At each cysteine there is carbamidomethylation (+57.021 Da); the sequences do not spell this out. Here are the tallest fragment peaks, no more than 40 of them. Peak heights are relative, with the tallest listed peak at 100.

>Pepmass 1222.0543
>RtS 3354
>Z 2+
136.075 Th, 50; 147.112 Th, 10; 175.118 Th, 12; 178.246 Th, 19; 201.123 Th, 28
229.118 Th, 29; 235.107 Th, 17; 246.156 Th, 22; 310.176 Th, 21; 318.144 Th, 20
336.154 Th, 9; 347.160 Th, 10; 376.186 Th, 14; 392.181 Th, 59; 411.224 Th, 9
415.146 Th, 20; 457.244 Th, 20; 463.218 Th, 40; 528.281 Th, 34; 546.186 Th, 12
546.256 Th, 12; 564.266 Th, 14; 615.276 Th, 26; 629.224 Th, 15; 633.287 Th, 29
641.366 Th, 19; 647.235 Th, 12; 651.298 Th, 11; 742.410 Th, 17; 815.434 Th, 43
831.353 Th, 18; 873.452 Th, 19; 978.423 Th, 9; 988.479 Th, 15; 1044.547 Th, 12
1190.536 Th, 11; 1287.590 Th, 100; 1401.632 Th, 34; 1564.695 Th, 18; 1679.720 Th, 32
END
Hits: {"DIYATSIDYNPSDDMTLAFYK": 0.99}
Mods: none | Elemental formula: C110H159N23O38S | Intensity explained: 79% | Backbone bonds with an ion: 18 of 20 | Observed mass: 2442.094 Da
Peak annotations: y1 +K = 147.112 | y2 +Y = 310.176 | y3 +F = 457.244 | y4 +A = 528.281 | y5 +L = 641.366 | y6 +T = 742.410 | y7 +M = 873.452 | y8 +D = 988.479 | y10 +SD = 1190.536 | y11 +P = 1287.590 | y12 +N = 1401.632 | y13 +Y = 1564.695 | y14 +D = 1679.720 | b2 +DI = 229.118 | b3 +Y = 392.181 | b4 +A = 463.218 | b5 +T = 564.266 | b6 +S = 651.298 | y14-18(2+) = 831.353 | b5-18 = 546.256 | b6-18 = 633.287 | a2 = 201.123 | YA internal = 235.107 | YAT-18 internal = 318.144 | YAT internal = 336.154 | PSDD internal = 415.146 | PSDDM internal = 546.186 | PSDDMT internal = 647.235 | immonium Y = 136.075

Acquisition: Taxonomy: Prevotella intermedia ATCC 25611 = DSM 20706. Sample conditions: strain: ATCC 25611. The digestion used trypsin. The data come from Orbitrap Fusion Lumos.